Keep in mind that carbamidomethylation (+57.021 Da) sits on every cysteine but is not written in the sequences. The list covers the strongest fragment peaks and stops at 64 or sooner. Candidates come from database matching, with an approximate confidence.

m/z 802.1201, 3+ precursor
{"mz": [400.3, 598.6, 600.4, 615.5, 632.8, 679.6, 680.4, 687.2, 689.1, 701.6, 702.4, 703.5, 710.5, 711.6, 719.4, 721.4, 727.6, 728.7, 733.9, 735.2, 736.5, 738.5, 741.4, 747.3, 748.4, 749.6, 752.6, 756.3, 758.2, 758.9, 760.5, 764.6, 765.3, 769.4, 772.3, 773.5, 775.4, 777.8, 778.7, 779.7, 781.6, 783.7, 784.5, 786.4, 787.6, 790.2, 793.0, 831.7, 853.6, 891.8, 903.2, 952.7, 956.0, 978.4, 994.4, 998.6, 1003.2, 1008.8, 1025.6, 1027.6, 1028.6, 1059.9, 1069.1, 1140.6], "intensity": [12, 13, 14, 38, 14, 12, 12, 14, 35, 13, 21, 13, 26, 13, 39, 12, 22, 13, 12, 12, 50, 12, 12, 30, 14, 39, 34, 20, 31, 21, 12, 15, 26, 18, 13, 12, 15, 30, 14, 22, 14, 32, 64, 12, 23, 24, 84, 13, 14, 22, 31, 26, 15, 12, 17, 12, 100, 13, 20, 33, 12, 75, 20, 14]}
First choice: SAKITVVDALHEIPVKKGEGAEL (confidence 99%)
Monoisotopic mass: 2403.3373 Da
Precursor mass error: +0.5 ppm
Share of listed intensity explained: 28%
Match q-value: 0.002
Source protein: Insulin-like growth factor-binding protein 7 (IGFBP7, Q16270)
Protein positions: 260-282
Observed mass: 2403.338 Da
Cleavage: one end was not made by the enzyme
Order taken from the database: S1-A2, D8-A9, H11-E12, P14-E19, G20-L23
Annotated peaks:
| m/z | ion |
|---|---|
| 1027.6 | y10 |
| 1140.6 | y11 |
| 760.5 | y14^2 |
| 853.6 | y16^2 |
| 903.2 | y17^2 |
| 952.7 | y18^2 |
| 1003.2 | y19^2 |
| 1059.9 | y20^2 |
| 749.6 | y21^3 |
| 400.3 | b4 |
| 600.4 | b6 |
| 998.6 | b10 |
| 632.8 | b12^2 |
| 1008.8 | b19^2 |
| 1028.6 | y10 M+1 |

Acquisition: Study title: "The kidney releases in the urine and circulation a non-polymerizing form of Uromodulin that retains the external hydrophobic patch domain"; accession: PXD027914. Organism of origin: Homo sapiens. Recorded for this sample: method: Orbitrap Fusion Lumos, chymotrypsin digest, CID. Protein cleavage by chymotrypsin. These are CID spectra. Fragment m/z values are accurate only to about 0.5.